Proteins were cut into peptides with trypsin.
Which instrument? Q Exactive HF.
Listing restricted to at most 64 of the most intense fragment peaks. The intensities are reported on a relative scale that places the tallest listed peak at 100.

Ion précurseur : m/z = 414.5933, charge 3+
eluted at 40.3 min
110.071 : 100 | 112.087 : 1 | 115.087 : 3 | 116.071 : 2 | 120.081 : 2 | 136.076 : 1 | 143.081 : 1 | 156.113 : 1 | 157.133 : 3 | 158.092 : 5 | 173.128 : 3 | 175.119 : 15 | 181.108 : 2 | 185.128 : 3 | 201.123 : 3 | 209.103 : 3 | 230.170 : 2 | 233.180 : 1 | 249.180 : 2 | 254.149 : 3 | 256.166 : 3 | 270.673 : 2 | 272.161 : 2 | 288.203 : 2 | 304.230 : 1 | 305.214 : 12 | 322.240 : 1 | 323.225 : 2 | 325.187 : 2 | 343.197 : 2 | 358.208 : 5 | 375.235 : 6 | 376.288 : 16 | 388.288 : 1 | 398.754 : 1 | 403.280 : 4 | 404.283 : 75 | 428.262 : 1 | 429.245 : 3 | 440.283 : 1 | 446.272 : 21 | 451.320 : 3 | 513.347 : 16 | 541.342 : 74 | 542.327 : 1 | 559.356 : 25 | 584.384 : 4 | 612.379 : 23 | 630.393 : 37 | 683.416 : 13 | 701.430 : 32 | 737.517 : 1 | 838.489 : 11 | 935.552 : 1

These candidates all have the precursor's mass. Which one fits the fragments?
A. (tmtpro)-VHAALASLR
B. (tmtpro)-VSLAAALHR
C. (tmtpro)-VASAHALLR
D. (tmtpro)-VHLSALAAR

Option: A; peptide: (tmtpro)-VHAALASLR.

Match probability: 99%
Peak annotations: 110.07 [Imm-H]; 112.09 [Imm-R-NH3]; 115.09 [int(AA-CO)]; 143.08 [int(AA)]; 157.13 [int(AL-CO)]; 158.09 [y1-NH3]; 173.13 [int(SL-CO)]; 175.12 [y1]; 181.11 [int(HA-CO)]; 185.13 [int(AL)]; 201.12 [int(SL)]; 209.10 [int(HA)]; 254.15 [int(LAS-H2O)]; 256.17 [int(AAL)]; 272.16 [int(LAS)]; 288.20 [y2]; 305.21 [cleaved tag]; 343.20 [int(ALAS)]; 358.21 [y3-NH3]; 375.24 [y3]; 376.29 [a1]; 398.75 [b5(2+)]; 404.28 [b1]; 428.26 [y4-H2O]; 429.25 [y4-NH3]; 446.27 [y4]; 513.35 [a2]; 541.34 [b2]; 542.33 [y5-NH3]; 559.36 [y5]; 584.38 [a3]; 612.38 [b3]; 630.39 [y6]; 683.42 [b4]; 701.43 [y7]; 838.49 [y8]